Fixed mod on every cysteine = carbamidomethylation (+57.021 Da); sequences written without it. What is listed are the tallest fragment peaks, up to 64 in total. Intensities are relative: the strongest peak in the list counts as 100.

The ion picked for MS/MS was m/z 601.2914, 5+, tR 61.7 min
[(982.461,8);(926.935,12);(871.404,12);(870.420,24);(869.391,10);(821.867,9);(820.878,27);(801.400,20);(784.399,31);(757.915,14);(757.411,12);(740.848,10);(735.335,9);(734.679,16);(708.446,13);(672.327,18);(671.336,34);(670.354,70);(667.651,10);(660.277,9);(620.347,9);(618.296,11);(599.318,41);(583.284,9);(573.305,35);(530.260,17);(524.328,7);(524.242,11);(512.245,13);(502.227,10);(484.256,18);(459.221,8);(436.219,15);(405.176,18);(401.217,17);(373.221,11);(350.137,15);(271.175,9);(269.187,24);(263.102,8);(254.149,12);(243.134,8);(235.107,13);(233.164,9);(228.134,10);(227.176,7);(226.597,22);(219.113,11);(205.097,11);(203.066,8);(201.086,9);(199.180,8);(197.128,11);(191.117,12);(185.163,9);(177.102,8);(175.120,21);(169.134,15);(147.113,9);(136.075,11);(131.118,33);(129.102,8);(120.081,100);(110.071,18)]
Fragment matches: 110.07 is imm(H), 120.08 is imm(F), 175.12 is y1, 203.07 is internal SD, 235.11 is internal FS, 263.10 is internal DF, 350.14 is internal SDF, 502.23 is b9²⁺, 524.24 is y4, 599.32 is b5, 618.30 is y15³⁺, 670.35 is b6, 672.33 is y11²⁺, 734.68 is y18³⁺, 740.85 is y12²⁺, 784.40 is y6, 801.40 is b7, 820.88 is y13²⁺, 821.87 is b14-NH3²⁺, 870.42 is y14²⁺, 871.40 is b8-NH3, 926.94 is y15²⁺
ID: LRVDDAMSDFLVCHAHDHVLFFSDR (prob. 0.99)
Elemental formula: C132H196N38O39S2 | Mass error: +8.1 ppm | Share of listed intensity explained: 48% | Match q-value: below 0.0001

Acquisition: Sample species: Arabidopsis thaliana. The study asks how state transitions affect thylakoid protein turnover in Arabidopsis. In vivo 15N labelling was used to measure turnover rates in wild type Col-0 and in stn7-1 and tap38-1 knockout mutants, which are locked in State I and State II respectively. Only two wild-type runs, at labelling time points T0 and T1, are present here. Thylakoid proteins reduced (TCEP), alkylated (iodoacetamide), trypsin in-solution digest, C18 desalting; nano-LC (Ultimate 3000, PepMap C18) on Orbitrap Exploris 240 with a long acetonitrile gradient; 15N metabolic labelling for turnover. Sample conditions: strain: Col-0; genotype: wild type; treatment: 15N metabolic labelling. Proteins were subjected to digestion with trypsin. The instrument was Orbitrap Exploris 240, and the fragmentation method was HCD.